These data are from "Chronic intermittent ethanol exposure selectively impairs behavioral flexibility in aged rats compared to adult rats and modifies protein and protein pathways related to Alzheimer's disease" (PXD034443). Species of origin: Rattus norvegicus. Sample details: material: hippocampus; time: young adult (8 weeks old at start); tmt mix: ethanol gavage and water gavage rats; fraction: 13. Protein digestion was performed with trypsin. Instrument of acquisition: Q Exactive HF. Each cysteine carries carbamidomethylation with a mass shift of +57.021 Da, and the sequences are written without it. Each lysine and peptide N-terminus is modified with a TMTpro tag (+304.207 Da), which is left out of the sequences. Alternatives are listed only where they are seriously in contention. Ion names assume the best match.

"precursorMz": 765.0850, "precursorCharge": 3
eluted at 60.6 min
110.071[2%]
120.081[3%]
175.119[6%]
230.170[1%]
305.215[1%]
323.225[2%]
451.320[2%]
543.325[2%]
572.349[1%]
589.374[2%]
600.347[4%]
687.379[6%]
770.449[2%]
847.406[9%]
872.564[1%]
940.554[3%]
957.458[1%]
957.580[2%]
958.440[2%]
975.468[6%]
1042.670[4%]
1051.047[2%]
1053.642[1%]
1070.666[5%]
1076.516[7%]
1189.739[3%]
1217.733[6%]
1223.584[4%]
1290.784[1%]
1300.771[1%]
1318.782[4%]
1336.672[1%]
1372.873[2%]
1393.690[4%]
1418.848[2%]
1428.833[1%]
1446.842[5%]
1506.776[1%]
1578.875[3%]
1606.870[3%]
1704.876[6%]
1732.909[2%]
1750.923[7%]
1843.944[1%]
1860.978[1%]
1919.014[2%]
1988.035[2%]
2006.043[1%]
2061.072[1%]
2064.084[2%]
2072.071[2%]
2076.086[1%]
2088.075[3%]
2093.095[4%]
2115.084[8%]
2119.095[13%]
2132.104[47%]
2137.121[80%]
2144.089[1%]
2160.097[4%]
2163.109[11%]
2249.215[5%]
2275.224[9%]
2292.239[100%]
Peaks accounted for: 175.119 -> y1 +R; 543.325 -> y5; 600.347 -> y6 +G; 687.379 -> y7 +S; 847.406 -> y8 +C; 975.468 -> y9 +Q; 1076.516 -> y10 +T; 1223.584 -> y11 +F; 1336.672 -> y12 +L; 1393.690 -> y13 +G; 1506.776 -> y14 +I; 1704.876 -> y16 +PT; 1860.978 -> y17 +R; 589.374 -> b2 +QR; 957.580 -> b6; 1070.666 -> b7 +L; 1217.733 -> b8 +F; 1318.782 -> b9 +T; 1446.842 -> b10 +Q; 1606.870 -> b11 +C; 1750.923 -> b13 +SG; 1919.014 -> b15 +PA; 2006.043 -> b16 +S; 957.458 -> y9-H2O; 958.440 -> y9-NH3; 1843.944 -> y17-NH3; 572.349 -> b2-NH3; 770.449 -> b4-NH3; 940.554 -> b6-NH3; 1053.642 -> b7-NH3; 1300.771 -> b9-H2O; 1428.833 -> b10-H2O; 1732.909 -> b13-H2O; 1988.035 -> b16-H2O; 1042.670 -> a7; 1189.739 -> a8; 1290.784 -> a9; 1418.848 -> a10; 1578.875 -> a11; 120.081 -> imm(F); 305.215 -> whole tag
Top candidate: QRPTIGLFTQCSGPASLR
Probability correct: 99%
Mods: only the fixed ones
Formula: C93[13C]7H166N28[15N]2O29S
Monoisotopic mass: 2292.2333 Da
Precursor neutral mass: 2292.233 Da
Stretches of unproven order: P3-T4, P14-A15